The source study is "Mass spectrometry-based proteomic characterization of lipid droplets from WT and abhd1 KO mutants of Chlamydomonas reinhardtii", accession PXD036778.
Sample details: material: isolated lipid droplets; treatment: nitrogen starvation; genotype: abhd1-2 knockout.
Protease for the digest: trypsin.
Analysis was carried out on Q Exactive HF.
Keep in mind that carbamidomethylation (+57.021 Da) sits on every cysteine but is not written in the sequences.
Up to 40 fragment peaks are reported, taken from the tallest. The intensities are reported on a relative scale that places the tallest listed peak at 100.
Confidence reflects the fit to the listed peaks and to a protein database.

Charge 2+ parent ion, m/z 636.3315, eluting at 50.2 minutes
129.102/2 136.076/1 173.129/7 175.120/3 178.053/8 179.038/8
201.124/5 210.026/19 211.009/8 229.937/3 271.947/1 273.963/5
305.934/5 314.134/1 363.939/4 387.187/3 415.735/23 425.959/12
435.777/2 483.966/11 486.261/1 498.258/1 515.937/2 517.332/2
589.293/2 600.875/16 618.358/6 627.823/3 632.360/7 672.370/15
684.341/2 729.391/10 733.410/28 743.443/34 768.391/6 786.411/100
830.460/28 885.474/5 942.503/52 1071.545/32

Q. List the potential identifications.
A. SLEGVGGPGTIER, 99%

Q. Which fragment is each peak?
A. {"173.13": "a2", "175.12": "y1", "201.12": "b2", "387.19": "b4", "486.26": "b5", "498.26": "internal PGTIE", "627.82": "prec-NH3(2+)", "672.37": "y6", "729.39": "y7", "786.41": "y8", "885.47": "y9", "942.50": "y10", "1071.55": "y11"}

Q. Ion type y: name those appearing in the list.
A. y1, y6, y7, y8, y9, y10 and y11.

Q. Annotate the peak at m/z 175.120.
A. That peak, m/z 175.120, is y1: the last residue (R), charge 1+.